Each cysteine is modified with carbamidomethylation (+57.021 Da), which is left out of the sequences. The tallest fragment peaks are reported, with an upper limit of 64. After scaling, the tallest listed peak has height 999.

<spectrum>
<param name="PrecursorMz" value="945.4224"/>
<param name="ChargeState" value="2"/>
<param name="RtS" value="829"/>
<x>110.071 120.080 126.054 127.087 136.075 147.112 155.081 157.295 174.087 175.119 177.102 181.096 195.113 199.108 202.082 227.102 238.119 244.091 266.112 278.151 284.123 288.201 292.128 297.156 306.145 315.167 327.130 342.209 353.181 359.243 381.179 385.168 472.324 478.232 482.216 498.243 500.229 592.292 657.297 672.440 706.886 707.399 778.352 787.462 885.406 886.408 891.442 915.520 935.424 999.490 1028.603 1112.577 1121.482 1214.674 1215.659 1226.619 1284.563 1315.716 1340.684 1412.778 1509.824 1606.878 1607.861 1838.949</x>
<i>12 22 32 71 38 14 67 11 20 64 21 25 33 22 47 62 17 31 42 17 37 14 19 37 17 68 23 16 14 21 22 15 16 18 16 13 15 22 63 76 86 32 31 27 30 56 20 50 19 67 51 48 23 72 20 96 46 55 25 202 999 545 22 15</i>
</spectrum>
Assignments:
147.112 y1
278.151 y2
592.292 y4
778.352 y6
891.442 y7
1121.482 y9
1284.563 y10
202.082 b2
315.167 b3
478.232 b4
297.156 b3-H2O
174.087 a2
136.075 immonium Y
First choice: NSLYQYDDIADQWMK, 90%
PTMs: none; Precursor mass error: +0.0 ppm; Matched intensity: 10%; Precursor neutral mass: 1888.830 Da; Residues whose order the peaks leave open: N1-S2, A10-D11, Q12-W13

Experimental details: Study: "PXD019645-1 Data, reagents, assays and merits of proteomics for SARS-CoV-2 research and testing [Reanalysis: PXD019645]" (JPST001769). The digestion used trypsin. Data were collected on Orbitrap Fusion Lumos.